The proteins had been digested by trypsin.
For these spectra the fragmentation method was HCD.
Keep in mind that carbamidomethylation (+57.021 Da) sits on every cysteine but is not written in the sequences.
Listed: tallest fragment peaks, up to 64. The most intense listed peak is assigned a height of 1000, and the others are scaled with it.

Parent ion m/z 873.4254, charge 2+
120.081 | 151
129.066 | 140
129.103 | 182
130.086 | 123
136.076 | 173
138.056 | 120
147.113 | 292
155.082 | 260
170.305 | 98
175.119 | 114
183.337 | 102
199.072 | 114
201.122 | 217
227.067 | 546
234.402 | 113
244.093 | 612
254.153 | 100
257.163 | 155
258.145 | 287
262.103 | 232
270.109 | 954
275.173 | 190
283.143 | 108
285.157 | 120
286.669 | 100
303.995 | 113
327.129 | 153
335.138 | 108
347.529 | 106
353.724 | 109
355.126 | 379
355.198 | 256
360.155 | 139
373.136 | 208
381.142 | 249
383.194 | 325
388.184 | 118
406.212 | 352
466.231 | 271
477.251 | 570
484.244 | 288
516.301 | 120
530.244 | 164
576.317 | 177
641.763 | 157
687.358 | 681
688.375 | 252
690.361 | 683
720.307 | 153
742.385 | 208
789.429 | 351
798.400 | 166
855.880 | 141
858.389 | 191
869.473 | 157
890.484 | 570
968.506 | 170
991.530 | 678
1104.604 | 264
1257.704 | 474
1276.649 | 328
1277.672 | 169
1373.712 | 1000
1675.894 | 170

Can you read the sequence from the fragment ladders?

At charge 2+, a precursor m/z of 873.4254 gives a neutral mass of 1744.836 Da.

y series, C-terminal residue first, counted from water plus a proton (19.018):
y1 147.113: +128.095 = K
y2 275.173: +128.060 = Q
y3 406.212: +131.039 = M
y4 477.251: +71.039 = A
y5 576.317: +99.066 = V
y6 690.361: +114.044 = N
y7 789.429: +99.068 = V
y8 890.484: +101.055 = T
y9 991.530: +101.046 = T
y10 1104.604: +113.074 = L/I
y12 1276.649: +172.045 = a gap consistent with D + G
y13 1373.712: +97.063 = P
Remainder from the last y ion to MH+: 372.13 = an unresolved gap

Partial sequence: [372.13 Da]P[172.045 Da]LTTVNVAMQK. L is written for L/I.

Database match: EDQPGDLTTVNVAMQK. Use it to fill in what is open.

- EDQ: calculated 372.128, observed 372.13
- GD: calculated 172.048, observed 172.045
Its calculated mass is 1744.830 Da, and the precursor gives 1744.836.

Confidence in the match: 0.99
Fragment annotation:
129.103 → y1-H2O
130.086 → y1-NH3
147.113 → y1
155.082 → PG internal
201.122 → TV internal
227.067 → b2-H2O
244.093 → DQ internal
257.163 → y2-H2O
258.145 → y2-NH3
270.109 → PGD internal
275.173 → y2
283.143 → QPG internal
285.157 → NVA internal
355.126 → b3-H2O
373.136 → b3
383.194 → PGDL internal
406.212 → y3
477.251 → y4
484.244 → PGDLT internal
576.317 → y5
687.358 → y13 2+
690.361 → y6
742.385 → y14-H2O 2+
789.429 → y7
890.484 → y8
991.530 → y9
1104.604 → y10
1276.649 → y12
1373.712 → y13